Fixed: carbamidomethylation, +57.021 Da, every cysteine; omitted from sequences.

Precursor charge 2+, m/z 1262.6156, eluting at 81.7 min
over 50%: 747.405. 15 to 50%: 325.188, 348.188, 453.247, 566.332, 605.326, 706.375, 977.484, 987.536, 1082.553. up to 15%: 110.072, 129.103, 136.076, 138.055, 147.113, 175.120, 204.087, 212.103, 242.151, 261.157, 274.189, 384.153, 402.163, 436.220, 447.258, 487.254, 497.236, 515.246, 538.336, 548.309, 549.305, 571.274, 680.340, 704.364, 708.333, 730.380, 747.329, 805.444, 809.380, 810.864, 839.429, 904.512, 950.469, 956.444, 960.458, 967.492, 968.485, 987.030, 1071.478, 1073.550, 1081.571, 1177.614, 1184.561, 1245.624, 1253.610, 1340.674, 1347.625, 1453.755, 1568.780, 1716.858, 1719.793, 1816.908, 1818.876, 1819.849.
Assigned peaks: 147.11 y1 | 261.16 y2 | 348.19 y3 | 447.26 y4 | 548.31 y5 | 605.33 y6 | 706.38 y7 | 805.44 y8 | 904.51 y9 | 1177.61 y12 | 1340.67 y13 | 1453.76 y14 | 1568.78 y15 | 1816.91 y17 | 977.48 y18²⁺ | 1082.55 y20²⁺ | 571.27 b6 | 708.33 b7 | 809.38 b8 | 956.44 b9 | 1071.48 b10 | 1184.56 b11 | 1347.63 b12 | 810.86 b15²⁺ | 1719.79 b16 | 1818.88 b17 | 960.46 b18²⁺ | 129.10 y1-H2O | 968.49 y18-H2O²⁺ | 1073.55 y20-H2O²⁺ | 680.34 a7 | 1253.61 p-H2O²⁺ | 110.07 imm. H | 136.08 imm. Y
First choice: SASDPIHTFDLYGSEVVTGTVSNK
Confidence in the match: 99%
Modified residues: none
Molecular formula: C110H170N28O40
Share of listed intensity explained: 46%
Cleavages seen: 17 of 23
From protein: WD repeat-containing protein 81 (WDR81, Q562E7)

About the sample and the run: The biological source of the sample is Homo sapiens. Recorded for this sample: material: bladder tissue; method: LC-MS/MS, Q Exactive HF. Cleavage enzyme: trypsin. Peptides were fragmented with HCD.